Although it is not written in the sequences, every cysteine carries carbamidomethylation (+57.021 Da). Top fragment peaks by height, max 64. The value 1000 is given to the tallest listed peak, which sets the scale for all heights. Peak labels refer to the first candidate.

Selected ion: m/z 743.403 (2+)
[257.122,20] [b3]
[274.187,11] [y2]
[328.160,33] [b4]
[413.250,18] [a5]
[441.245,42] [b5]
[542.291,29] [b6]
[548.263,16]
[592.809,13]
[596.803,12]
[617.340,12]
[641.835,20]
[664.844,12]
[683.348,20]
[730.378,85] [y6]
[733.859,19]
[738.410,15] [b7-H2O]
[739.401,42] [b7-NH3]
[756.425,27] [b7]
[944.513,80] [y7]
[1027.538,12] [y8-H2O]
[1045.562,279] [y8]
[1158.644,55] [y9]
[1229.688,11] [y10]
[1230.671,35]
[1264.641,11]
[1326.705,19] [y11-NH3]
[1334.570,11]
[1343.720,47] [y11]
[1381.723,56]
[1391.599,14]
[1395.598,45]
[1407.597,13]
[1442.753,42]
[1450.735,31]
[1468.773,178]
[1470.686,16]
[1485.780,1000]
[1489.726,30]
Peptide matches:
  AANAITK(+86.04)NNDLVR (90%)
Modifications: hydroxyisobutyrylation on K7; Formula: C62H108N20O22; Matched intensity: 34%; Cleavages seen: 7 of 12; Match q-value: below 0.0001; Organism: Mus musculus

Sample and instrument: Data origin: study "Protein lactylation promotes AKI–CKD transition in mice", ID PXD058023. The biological source of the sample is Mus musculus. The sample: material: kidney. The proteins had been digested by trypsin. Note that the instrument was timsTOF Pro. Peaks come from MaxQuant's processed lists, in which most multiply charged fragments are given as 1+.